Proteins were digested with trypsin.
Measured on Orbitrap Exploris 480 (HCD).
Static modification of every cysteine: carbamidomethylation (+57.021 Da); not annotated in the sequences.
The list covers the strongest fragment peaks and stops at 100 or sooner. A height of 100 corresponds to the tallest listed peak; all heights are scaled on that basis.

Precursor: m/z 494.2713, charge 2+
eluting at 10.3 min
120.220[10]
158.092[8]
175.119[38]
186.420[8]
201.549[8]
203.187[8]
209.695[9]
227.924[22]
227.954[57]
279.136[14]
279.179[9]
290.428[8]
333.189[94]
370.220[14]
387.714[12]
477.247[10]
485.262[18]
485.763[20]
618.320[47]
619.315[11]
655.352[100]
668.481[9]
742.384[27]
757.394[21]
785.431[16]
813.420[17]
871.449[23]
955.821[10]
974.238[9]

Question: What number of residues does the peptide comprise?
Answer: Residues: 9.

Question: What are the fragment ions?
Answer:
ion	m/z
y1	175.119
y3	333.189
y6	618.320
y7++	387.714
b3	370.220
b6	655.352
b7	742.384
b8	813.420
y1-NH3	158.092
y7-NH3	757.394
a8	785.431
precursor-H2O++	485.262
precursor-H2O++ iso1	485.763

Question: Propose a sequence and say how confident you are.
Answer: VNRGLDSAR, very strong